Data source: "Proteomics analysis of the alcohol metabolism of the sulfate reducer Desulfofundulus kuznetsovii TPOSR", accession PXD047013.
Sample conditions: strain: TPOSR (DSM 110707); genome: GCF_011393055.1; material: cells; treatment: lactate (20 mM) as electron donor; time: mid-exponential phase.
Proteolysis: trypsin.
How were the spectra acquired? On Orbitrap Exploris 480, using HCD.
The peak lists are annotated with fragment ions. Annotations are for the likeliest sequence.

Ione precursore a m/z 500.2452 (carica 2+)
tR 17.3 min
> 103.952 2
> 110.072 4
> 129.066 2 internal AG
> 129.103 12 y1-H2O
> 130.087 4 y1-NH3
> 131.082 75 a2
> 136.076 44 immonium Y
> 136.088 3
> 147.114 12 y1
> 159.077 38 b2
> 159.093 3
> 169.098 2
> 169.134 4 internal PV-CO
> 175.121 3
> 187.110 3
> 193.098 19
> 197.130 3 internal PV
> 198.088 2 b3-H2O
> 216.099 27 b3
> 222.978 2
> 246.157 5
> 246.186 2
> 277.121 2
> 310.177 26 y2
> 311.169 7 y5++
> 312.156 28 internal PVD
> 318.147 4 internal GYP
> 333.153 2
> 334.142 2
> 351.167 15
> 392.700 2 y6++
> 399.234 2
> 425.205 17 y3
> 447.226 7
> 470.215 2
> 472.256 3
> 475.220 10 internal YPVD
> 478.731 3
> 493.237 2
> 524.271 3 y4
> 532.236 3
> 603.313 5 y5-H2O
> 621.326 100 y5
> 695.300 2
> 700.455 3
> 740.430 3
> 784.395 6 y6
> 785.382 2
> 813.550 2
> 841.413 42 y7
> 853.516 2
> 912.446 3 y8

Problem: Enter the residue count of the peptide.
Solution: 9 residues long.

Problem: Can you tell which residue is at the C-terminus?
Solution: Residue: lysine (K).

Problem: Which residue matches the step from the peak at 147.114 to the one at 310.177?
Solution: The separation is 163.063, consistent with tyrosine (Y) at residue mass 163.063.

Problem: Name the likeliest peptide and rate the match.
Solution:
- SAGYPVDYK: high

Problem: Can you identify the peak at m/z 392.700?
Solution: m/z 392.700: y6++, the last 6 residues (YPVDYK), charge 2+.